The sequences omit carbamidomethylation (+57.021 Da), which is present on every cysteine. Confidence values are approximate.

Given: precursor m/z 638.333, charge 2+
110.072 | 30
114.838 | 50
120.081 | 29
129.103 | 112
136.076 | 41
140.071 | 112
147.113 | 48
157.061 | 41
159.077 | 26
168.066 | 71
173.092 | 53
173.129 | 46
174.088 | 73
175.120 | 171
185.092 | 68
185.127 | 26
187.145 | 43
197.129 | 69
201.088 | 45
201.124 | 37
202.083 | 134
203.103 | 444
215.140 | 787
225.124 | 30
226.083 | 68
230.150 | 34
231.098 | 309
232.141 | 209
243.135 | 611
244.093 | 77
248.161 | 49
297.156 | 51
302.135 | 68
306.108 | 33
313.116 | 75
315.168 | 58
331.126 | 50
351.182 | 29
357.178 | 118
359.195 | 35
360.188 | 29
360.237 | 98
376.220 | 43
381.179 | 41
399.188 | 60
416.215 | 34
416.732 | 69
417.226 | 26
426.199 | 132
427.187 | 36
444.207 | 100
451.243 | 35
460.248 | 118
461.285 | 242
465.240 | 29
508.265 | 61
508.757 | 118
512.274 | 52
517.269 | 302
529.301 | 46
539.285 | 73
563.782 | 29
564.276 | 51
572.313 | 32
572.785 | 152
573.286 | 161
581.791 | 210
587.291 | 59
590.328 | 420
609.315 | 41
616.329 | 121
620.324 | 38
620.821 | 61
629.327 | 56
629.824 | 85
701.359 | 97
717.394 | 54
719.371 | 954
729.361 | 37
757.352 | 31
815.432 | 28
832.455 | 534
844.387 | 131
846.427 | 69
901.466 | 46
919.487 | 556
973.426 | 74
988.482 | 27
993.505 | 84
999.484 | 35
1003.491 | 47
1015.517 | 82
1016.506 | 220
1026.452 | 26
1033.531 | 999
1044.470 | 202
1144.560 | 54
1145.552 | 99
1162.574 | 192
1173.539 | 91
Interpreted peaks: y10+ at 1033.53; a2+ at 215.14; b2+ at 243.14; y9+ at 919.49; y8+ at 832.46; y10++ at 517.27; y10-NH3+ at 1016.51; y11++ at 581.79; y11+ at 1162.57; y1+ at 175.12; y11-H2O++ isotope at 573.29; y11-H2O++ at 572.79; NS internal at 202.08; b4-H2O+ at 426.20; y9++ at 460.25; b3+ at 357.18; y10-NH3++ at 508.76; b4+ at 444.21; y11-NH3+ at 1145.55; p-NH3++ at 629.82; y10-H2O+ at 1015.52; EN internal at 244.09; ENS-H2O internal at 313.12; NS-CO internal at 174.09; y8++ at 416.73; EN-H2O internal at 226.08; y10-H2O++ at 508.27; p-H2O++ at 629.33; y11-H2O+ at 1144.56; ENS internal at 331.13; LS-CO internal at 173.13; LS internal at 201.12; b4-NH3+ at 427.19; y9-H2O++ at 451.24; a4+ at 416.22; b2-H2O+ at 225.12; y8-NH3+ at 815.43; AS internal at 159.08
Candidate peptides:
1. LENSVASELSAR - low, 60%
2. ELNSVASELSAR - very low, 15%
Observed mass: 1274.651 Da

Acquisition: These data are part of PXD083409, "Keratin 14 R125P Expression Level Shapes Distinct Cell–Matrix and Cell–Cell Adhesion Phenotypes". In terms of species, the sample is from Homo sapiens. The sample: material: integrin adhesion complexes from keratinocytes; time: 72 h culture; extract: DTBP-crosslinked integrin adhesion complex isolation, in-gel trypsin digestion. Digestion: trypsin. Which instrument? Q Exactive HF.